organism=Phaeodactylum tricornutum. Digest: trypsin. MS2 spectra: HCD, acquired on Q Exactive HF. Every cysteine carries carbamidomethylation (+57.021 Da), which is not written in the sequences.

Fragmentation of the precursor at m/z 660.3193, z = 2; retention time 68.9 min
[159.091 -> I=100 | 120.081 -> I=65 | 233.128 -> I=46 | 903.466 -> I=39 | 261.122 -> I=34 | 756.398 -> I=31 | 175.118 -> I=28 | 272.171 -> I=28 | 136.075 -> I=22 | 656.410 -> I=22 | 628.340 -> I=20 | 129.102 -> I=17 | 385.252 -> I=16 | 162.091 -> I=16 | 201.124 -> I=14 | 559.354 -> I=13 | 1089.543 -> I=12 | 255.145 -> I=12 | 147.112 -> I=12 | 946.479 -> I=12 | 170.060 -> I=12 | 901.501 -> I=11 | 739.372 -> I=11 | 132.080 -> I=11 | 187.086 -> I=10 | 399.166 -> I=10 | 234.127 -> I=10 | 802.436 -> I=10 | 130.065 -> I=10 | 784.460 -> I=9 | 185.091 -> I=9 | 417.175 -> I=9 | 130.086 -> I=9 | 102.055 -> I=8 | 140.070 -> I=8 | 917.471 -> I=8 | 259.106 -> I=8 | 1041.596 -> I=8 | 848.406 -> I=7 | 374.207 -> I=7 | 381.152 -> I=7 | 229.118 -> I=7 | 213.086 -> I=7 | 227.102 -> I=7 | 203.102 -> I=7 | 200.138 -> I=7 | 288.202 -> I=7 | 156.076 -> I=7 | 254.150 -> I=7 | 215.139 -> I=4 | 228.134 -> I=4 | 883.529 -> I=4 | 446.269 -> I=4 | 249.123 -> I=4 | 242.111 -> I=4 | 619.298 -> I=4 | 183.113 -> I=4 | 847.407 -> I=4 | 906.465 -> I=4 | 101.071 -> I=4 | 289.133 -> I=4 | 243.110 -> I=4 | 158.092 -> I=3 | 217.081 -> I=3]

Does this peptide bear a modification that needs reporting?
No modifications to list.

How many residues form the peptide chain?
10 residues long.

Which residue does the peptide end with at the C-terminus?
Arginine, symbol R.

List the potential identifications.
1. ETWFQNELPR (0.99)

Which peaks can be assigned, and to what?
y1 175.118
y2 272.171
y3 385.252
y5 628.340
y6 756.398
y7 903.466
y8 1089.543
b3 417.175
y1-17 158.092
y2-17 255.145
y6-17 739.372
b2-18 213.086
b3-18 399.166
a1 102.055
a2 203.102
QN internal 243.110
Q immonium 101.071
F immonium 120.081
W immonium 159.091

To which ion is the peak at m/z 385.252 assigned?
m/z 385.252 = y3; the last 3 residues (LPR), charge 1+.

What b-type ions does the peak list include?
b3.